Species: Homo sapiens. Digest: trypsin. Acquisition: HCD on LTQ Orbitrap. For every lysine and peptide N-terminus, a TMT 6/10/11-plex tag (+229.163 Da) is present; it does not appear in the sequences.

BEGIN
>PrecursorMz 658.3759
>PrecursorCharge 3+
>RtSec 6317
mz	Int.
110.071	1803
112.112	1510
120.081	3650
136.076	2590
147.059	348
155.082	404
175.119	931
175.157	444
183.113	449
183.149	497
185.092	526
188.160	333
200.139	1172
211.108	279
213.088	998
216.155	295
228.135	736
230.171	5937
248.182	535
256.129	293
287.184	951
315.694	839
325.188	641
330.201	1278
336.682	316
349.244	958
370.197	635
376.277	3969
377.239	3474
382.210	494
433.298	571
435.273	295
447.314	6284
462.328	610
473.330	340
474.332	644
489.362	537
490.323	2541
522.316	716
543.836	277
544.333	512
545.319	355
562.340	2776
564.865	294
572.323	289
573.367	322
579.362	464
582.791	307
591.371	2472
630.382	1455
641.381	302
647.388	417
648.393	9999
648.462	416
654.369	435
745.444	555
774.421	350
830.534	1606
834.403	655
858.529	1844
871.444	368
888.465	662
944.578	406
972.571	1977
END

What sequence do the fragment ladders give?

The 3+ precursor at m/z 658.3759 corresponds to a neutral mass of 1972.106 Da.

y ladder, starting at 19.018 for water plus a proton, read from the C-terminus:
y1 376.277: +357.259 = K(+229.16)
y2 447.314: +71.037 = A
y3 562.340: +115.026 = D
y5 774.421: +212.081 = possibly D + P (order not shown)
y6 888.465: +114.044 = N
Remaining mass between the last y ion and MH+: 1084.65 = a gap that this step does not resolve

The b ions, taken from the N-terminus, build up from a proton (1.007):
b1 377.239: +376.232 = F with the terminal +229.16
b2 490.323: +113.084 = L/I
b3 591.371: +101.048 = T
b4 648.393: +57.022 = G
b5 745.444: +97.051 = P
b6 858.529: +113.085 = L/I
b7 972.571: +114.042 = N

Joining the ladders at b 972.571 and y 888.465: 113.08 = L/I

From these steps alone: FLTGPLNLN(212.081 Da)DAK. L stands for leucine or isoleucine, which have the same mass.

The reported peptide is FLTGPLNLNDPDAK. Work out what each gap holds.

212.081 = DP (calculated 212.080)
Total: 1972.104 Da calculated, 1972.106 Da from the precursor.

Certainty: 0.99
Annotated peaks: y1 376.28, y2 447.31, y3 562.34, y4++ 330.20, y5 774.42, y6 888.47, b1 377.24, b2 490.32, b3 591.37, b4 648.39, b5 745.44, b6 858.53, b7 972.57, y3-H2O 544.33, y3-NH3 545.32, y4-H2O 641.38, y6-NH3 871.44, y10-H2O++ 654.37, b3-H2O 573.37, b4-H2O 630.38, a1 349.24, a2 462.33, a6 830.53, a7 944.58, internal-GP 155.08, internal-DP-CO 185.09, internal-LN-CO 200.14, internal-DP 213.09, internal-LN 228.14, internal-TGP 256.13, internal-PLN 325.19, internal-GPLN 382.21, F immonium 120.08, cleaved tag 230.17